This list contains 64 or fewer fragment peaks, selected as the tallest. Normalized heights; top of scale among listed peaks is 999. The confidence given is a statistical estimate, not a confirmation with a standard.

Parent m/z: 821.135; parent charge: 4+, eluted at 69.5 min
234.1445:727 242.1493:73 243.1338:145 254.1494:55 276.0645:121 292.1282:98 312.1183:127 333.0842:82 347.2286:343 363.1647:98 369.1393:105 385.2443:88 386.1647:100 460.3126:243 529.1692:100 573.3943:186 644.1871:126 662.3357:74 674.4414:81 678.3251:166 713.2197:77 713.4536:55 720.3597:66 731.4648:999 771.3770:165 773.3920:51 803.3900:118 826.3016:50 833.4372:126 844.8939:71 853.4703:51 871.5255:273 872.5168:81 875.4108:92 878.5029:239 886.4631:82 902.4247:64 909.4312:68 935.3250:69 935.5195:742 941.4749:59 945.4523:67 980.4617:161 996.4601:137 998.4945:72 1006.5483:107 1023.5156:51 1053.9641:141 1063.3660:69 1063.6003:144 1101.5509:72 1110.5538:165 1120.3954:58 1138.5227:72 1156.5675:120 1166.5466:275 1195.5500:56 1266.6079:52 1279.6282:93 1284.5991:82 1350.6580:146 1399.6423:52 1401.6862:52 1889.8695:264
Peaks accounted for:
mz,ion
234.1445,y2 +SK
347.2286,y3 +I
460.3126,y4 +L
573.3943,y5 +L
674.4414,y6 +T
731.4648,y7 +G
878.5029,y8 +M(+15.99)
935.5195,y9 +G
1006.5483,y10 +A
1063.6003,y11 +G
935.3250,b8
1063.3660,b9 +Q
1120.3954,b10 +G
713.4536,y7-H2O
871.5255,y9-CH4SO
1101.5509,y23-NH3 2+
312.1183,b3-H2O
369.1393,b4-H2O
529.1692,b5-H2O
644.1871,b6-H2O
242.1493,int(LQ)
276.0645,int(C(+57.02)D)
333.0842,int(GC(+57.02)D)
385.2443,int(GTLL)
ID: EAEGC(+57.02)DC(+57.02)LQGFQITHSLGGGTGAGM(+15.99)GTLLISK
Posterior probability: 0.90
Next best: none
Elemental formula: C136H221N39O49S3
Calculated mass: 3280.5162 Da
Backbone bonds with an ion: 13 of 31
Measured neutral mass: 3280.511 Da
Order taken from the database: E1-L8, F11-T21, S31-K32
Likely interfering peptide: YQALWAQASEFEAK, charge 2, m/z 821.40; its peaks: b2 292.1282, b3 363.1647, y8 909.4312, y9 980.4617, y10 1166.5466, y11 1279.6282, y12 1350.6580

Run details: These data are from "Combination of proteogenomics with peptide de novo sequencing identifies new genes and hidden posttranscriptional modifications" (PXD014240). The biological source of the sample is Sordaria macrospora. Sample details: strain: R19027 (wild type); genotype: wild type; genome: PRJNA391581; material: mycelium; time: 7 days; medium: BMM liquid medium; method: trypsin digestion, pH 8. Enzyme: trypsin.